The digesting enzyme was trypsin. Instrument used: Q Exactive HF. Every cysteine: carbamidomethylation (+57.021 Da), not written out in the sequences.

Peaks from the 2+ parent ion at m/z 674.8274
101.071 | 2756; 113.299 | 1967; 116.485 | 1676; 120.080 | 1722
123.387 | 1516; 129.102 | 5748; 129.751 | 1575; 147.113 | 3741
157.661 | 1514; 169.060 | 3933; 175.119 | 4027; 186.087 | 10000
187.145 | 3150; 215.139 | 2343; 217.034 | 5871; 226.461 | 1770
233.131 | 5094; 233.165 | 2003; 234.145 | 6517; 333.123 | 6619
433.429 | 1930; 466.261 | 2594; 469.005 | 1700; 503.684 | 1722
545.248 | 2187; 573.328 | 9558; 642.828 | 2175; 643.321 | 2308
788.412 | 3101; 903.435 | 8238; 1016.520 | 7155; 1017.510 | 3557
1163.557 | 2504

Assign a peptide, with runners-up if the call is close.
GQM[+15.9949]IDNTPLESK (confidence 99%)

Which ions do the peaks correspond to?
immonium Q at 101.071 | y1-H2O at 129.102 | y1 at 147.113 | b2-NH3 at 169.060 | b2 at 186.087 | y2 at 234.145 | b3 at 333.123 | y5 at 573.328 | precursor-CH4SO^2 at 642.828 | y7 at 788.412 | y8 at 903.435 | y9 at 1016.520 | y10 at 1163.557

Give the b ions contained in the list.
b2 and b3.

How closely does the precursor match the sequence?
The mass error is +4.6 ppm, as the calculated m/z is 674.8243.

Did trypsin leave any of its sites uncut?
None.